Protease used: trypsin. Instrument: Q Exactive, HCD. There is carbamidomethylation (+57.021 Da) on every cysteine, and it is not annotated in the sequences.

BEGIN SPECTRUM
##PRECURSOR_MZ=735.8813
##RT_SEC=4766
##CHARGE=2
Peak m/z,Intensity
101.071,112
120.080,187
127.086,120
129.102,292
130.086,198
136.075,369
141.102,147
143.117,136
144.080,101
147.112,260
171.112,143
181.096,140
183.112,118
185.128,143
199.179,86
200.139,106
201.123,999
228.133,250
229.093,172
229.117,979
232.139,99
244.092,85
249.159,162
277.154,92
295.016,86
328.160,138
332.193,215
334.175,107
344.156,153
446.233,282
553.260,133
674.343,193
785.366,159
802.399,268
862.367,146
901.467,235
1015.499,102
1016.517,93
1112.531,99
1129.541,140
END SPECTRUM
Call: DLINNVQDLNGQK (50%); else DLINNVQDINGQK (50%)
Mass alone cannot separate the I and L versions.
Fragment annotation (first sequence): imm(Q) at 101.071 | y1-H2O at 129.102 | y1-NH3 at 130.086 | y1 at 147.112 | internal-IN-CO at 200.139 | a2 at 201.123 | internal-IN at 228.133 | internal-NN at 229.093 | b2 at 229.117 | internal-QD at 244.092 | internal-NNV at 328.160 | y3 at 332.193 | y4 at 446.233 | b5-NH3 at 553.260 | y6 at 674.343 | y7-NH3 at 785.366 | y7 at 802.399 | y8 at 901.467 | y10-NH3 at 1112.531